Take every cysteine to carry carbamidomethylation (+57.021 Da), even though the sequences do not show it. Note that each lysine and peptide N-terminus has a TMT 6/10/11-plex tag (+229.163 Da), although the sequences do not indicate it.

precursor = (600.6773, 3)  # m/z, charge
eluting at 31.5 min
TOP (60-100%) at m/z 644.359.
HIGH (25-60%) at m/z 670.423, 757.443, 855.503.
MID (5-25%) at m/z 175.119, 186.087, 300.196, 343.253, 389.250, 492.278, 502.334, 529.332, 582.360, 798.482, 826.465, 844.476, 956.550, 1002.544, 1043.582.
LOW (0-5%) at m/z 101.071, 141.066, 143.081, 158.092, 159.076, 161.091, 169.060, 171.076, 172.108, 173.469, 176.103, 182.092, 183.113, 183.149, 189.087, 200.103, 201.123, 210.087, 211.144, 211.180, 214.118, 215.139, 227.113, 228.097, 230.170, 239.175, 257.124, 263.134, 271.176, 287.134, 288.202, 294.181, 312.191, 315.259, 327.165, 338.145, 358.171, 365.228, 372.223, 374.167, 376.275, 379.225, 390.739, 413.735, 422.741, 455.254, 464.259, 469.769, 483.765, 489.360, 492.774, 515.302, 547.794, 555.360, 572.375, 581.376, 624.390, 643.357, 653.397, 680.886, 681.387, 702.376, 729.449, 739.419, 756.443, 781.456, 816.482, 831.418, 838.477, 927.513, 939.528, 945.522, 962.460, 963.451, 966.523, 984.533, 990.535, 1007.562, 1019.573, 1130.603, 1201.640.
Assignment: IWDISTGQAPLTLR
Est. probability: 0.99
Modified residues: only the fixed ones
Chemical formula: C79[13C]4H135N20[15N]O23
Calculated mass: 1799.0144 Da
Matched intensity: 83%
Protein match: Coronin (CTHT_0070970, G0SFI7)
Location: 164-177
Organism: Chaetomium thermophilum
Order not shown by the fragments: none
Peak identities:
- y1, 175.119
- y2, 288.202
- y3, 389.250
- y4, 502.334
- y5 2+, 300.196
- y6, 670.423
- y7, 798.482
- y8, 855.503
- y9, 956.550
- y10, 1043.582
- b1, 343.253
- b2, 529.332
- b3, 644.359
- b4, 757.443
- b5, 844.476
- b6, 945.522
- b7, 1002.544
- b8, 1130.603
- b9, 1201.640
- y1-NH3, 158.092
- y2-NH3, 271.176
- y3-NH3, 372.223
- y5-H2O, 581.376
- y5-NH3, 582.360
- y6-NH3, 653.397
- y7-NH3, 781.456
- y7-H2O 2+, 390.739
- y8-NH3, 838.477
- y9-NH3, 939.528
- y9-H2O 2+, 469.769
- b5-H2O, 826.465
- b6-H2O, 927.513
- b7-H2O, 984.533
- a1, 315.259
- a4, 729.449
- a5, 816.482
- internal TG-H2O, 141.066
- internal TG, 159.076
- internal ST-CO, 161.091
- internal ST-H2O, 171.076
- internal QA-CO, 172.108
- internal IS-H2O, 183.113
- internal PL-CO, 183.149
- internal GQ, 186.087
- internal ST, 189.087
- internal QA, 200.103
- internal IS, 201.123
- internal PL, 211.144
- internal LT, 215.139
- internal GQA, 257.124
- internal TGQ, 287.134
- internal PLT-H2O, 294.181
- internal PLT, 312.191
- internal TGQA, 358.171
- internal STGQ, 374.167
- immonium Q, 101.071
- whole tag, 230.170

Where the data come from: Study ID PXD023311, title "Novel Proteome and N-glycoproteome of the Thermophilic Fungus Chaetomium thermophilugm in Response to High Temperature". Derived from Thermochaetoides thermophila. Recorded for this sample: strain: CGMCC 3.17990; material: mycelium; medium: CCM medium; time: 3 days growth; temperature: 30, 50 and 55 °C mixed in one TMT set; fraction: 5. Protease: trypsin. Measured on Q Exactive Plus (HCD).